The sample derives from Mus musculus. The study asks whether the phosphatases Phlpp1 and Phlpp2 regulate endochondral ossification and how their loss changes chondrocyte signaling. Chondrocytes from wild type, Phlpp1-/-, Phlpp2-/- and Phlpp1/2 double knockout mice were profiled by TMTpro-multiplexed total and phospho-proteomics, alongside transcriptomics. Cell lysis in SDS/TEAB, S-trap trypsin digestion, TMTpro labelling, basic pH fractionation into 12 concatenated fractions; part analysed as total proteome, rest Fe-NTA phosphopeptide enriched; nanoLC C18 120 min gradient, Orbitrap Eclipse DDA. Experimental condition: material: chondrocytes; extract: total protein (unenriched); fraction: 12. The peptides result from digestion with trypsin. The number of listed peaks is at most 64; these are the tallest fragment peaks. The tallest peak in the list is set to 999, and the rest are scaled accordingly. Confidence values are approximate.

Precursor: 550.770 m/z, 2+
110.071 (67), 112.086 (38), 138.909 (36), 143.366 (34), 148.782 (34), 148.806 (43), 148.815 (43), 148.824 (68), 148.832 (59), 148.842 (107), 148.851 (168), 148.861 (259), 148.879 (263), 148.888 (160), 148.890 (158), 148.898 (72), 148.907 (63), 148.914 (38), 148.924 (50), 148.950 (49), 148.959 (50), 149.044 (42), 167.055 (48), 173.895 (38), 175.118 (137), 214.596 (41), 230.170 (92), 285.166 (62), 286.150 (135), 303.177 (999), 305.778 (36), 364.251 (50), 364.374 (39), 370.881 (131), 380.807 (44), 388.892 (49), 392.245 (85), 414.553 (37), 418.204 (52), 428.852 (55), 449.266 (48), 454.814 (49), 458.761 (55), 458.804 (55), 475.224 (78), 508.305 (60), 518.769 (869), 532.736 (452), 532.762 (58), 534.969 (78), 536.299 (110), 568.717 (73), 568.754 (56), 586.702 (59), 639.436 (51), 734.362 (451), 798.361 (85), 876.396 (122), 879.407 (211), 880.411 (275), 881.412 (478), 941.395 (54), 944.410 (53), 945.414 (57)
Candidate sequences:
1. [TMTpro]-SGSM[Oxidation]DQR 98%
Formula: C36[13C]7H74N12[15N]2O17S | Matched intensity: 40% | Bonds covered: 6 of 6 | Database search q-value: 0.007 | Protein: 1-phosphatidylinositol 4,5-bisphosphate phosphodiesterase delta-1 (Plcd1, Q8R3B1) | Taxon: Mus musculus | Observed mass: 1099.525 Da
Peaks accounted for:
112.09  Imm-R-NH3
175.12  y(1)
285.17  y(2)-H2O
286.15  y(2)-NH3
303.18  y(2)
364.25  a(1)
392.25  b(1)
418.20  y(3)
449.27  b(2)
508.31  a(3)
518.77  parent-CH4SO++
536.30  b(3)
734.36  b(5)-CH4SO
798.36  b(5)